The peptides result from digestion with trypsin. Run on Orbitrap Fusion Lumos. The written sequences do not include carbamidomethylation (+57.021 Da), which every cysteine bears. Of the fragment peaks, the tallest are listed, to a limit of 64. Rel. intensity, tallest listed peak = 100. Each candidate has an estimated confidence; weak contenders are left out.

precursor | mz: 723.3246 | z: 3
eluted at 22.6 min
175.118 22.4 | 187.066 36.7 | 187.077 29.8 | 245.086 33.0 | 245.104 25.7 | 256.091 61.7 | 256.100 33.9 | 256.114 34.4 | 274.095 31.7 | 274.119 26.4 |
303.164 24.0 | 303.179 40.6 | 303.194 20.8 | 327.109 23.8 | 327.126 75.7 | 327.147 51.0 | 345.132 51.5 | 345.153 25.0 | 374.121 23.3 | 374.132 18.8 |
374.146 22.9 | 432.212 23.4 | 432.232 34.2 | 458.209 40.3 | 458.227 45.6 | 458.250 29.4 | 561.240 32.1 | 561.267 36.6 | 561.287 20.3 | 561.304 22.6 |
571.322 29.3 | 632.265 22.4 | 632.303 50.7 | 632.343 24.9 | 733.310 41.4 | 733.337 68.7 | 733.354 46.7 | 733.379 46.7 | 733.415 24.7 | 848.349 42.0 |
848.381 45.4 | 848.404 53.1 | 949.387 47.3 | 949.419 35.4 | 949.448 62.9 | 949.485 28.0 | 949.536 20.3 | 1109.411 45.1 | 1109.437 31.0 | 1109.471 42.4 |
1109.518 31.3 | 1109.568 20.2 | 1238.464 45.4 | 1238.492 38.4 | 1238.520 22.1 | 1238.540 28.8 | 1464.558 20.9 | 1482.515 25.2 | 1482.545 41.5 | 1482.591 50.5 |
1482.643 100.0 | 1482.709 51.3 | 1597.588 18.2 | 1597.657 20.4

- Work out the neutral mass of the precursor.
  Take the m/z, subtract 1.00728, multiply what remains by 3, and you get 2166.952 Da.

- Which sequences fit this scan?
  DASALLDPM[Oxidation]ECTDTAEEQR 99%

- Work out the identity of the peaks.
  327.126 b4-H2O+; 256.091 b3-H2O+; 345.132 b4+; 632.303 y5+; 1482.591 y12+; 733.354 y6+; 458.227 b5+; 848.381 y7+; 733.310 y12-NH3++; 303.179 y2+; 1238.492 y10+; 187.066 b2+; 561.267 y4+; 949.419 y8+; 274.095 b3+; 1109.437 y9+; 571.322 b6+; 432.212 y3+; 175.118 y1+; 1464.558 y12-H2O+; 374.132 internal PM[Oxidation]E; 1597.588 y13+

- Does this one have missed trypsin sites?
  Zero missed sites.